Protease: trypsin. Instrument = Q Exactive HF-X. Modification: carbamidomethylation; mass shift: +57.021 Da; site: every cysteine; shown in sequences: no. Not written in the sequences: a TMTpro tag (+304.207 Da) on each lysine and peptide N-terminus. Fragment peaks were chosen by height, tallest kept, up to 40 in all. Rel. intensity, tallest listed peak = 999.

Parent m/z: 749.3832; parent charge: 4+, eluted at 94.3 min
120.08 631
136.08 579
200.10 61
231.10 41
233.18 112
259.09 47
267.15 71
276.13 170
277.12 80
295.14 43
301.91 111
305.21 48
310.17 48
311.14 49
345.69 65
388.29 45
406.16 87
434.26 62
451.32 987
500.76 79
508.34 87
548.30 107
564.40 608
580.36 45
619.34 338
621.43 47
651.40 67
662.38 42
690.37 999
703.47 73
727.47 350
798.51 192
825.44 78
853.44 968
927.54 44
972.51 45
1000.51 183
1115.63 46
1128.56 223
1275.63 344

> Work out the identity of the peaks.
451.32  y1 +K
564.40  y2 +L
727.47  y3 +Y
798.51  y4 +A
927.54  y5 +E
1115.63  y7 +ST
434.26  b1 +E
548.30  b2 +N
619.34  b3 +A
690.37  b4 +A
853.44  b5 +Y
1000.51  b6 +F
1128.56  b7 +Q
1275.63  b8 +F
662.38  a4
825.44  a5
972.51  a6
200.10  internal-AQ
231.10  internal-TE
259.09  internal-EE
267.15  internal-FF-CO
276.13  internal-FQ
277.12  internal-FE
295.14  internal-FF
311.14  internal-YF
406.16  internal-FEE
120.08  immonium F
136.08  immonium Y
305.21  intact tag

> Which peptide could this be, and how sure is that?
{"ENAAYFQFFEEAQSTEAYLK": "very high"}

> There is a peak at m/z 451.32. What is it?
The ion observed at m/z 451.32 is y1. It represents the last residue (K), charge 1+.

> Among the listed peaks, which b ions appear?
b1, b2, b3, b4, b5, b6, b7 and b8.